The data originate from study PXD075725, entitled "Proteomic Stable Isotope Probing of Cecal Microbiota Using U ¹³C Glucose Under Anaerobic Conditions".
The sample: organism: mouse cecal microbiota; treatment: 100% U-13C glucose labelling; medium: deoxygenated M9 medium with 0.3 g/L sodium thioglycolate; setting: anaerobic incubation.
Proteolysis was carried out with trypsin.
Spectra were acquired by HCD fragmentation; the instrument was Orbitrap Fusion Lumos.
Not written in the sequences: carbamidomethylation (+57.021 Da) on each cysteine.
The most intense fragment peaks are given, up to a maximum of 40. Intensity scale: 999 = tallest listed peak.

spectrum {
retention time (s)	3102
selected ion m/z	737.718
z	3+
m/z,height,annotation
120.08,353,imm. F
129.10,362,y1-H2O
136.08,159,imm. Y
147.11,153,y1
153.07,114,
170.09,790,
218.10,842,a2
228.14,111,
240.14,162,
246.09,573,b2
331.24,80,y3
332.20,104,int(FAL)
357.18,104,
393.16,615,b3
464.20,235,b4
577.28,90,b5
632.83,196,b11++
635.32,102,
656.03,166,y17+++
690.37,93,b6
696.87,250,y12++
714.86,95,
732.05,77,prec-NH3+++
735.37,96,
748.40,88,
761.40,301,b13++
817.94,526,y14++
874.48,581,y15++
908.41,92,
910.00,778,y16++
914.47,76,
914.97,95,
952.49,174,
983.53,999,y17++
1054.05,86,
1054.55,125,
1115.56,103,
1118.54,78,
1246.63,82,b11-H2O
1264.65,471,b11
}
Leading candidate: NMFALLEKPGYEKETEAIK (99%)
PTMs: none | Formula: C100H159N23O31S | Matched intensity: 76% | Backbone bonds with an ion: 10 of 18 | Observed mass: 2210.132 Da | Order not fixed by the main ion series: N1-M2, K8-Y11, E12-K13, E14-E16, A17-I18